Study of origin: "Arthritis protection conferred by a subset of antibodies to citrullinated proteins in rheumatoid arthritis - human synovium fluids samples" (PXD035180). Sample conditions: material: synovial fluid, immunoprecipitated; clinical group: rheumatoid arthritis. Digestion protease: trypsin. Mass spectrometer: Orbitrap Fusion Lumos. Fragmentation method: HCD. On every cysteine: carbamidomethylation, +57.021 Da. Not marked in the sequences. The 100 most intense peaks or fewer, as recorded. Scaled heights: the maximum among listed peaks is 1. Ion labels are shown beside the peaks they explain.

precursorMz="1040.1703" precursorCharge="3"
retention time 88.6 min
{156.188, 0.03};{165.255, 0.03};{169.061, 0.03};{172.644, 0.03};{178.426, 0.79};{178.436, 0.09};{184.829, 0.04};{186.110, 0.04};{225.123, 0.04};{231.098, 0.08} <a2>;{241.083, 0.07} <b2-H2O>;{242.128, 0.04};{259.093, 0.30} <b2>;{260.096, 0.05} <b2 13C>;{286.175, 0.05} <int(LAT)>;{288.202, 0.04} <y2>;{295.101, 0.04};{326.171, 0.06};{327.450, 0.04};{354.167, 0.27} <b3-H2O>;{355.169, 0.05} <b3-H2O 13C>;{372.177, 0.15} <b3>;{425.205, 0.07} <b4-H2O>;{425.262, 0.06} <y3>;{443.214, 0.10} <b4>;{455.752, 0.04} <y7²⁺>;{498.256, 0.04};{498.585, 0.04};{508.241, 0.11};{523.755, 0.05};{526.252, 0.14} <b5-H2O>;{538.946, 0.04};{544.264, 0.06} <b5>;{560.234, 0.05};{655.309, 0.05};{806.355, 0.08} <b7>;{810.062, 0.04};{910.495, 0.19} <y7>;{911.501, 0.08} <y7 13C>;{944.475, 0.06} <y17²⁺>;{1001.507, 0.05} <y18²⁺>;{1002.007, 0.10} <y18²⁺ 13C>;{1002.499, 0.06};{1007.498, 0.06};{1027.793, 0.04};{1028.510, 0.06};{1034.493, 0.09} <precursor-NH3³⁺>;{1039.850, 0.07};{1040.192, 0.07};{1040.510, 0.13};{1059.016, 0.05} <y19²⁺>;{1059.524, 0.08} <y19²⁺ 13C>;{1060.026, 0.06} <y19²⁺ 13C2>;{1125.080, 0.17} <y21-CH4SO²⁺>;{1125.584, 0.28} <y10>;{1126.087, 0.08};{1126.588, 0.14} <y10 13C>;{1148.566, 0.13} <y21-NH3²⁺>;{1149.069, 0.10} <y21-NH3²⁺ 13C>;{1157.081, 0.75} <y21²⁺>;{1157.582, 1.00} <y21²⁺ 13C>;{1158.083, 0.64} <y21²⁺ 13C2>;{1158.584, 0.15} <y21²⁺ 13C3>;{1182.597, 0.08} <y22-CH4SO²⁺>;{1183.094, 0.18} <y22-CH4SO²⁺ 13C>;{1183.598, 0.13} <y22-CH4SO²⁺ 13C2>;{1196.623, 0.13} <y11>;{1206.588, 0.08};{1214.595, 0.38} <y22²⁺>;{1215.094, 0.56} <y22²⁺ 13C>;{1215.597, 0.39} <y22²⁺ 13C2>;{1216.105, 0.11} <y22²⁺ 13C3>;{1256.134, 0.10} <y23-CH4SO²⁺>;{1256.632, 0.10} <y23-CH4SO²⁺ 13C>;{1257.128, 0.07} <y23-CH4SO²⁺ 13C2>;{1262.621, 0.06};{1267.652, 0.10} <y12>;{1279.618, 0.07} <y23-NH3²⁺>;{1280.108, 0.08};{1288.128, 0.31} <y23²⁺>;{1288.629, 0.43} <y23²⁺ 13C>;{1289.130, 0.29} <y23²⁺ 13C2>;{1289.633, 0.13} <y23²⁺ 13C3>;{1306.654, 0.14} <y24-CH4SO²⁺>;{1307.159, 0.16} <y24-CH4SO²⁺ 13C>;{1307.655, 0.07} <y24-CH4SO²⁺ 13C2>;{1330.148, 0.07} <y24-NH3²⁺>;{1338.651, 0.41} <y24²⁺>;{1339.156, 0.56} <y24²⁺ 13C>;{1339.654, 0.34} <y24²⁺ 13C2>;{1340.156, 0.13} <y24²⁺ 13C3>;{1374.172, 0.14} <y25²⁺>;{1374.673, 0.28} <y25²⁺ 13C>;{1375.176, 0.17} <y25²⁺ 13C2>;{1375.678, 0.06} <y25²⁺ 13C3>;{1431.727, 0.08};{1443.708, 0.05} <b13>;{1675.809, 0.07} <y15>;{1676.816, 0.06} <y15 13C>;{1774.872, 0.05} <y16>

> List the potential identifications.
EELATFDPVDNIVFNM[+15.9949]AAGSAPM[+15.9949]QLHLR (99%)

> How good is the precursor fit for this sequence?
theoretical_mz=1040.1706; error=-0.3 ppm.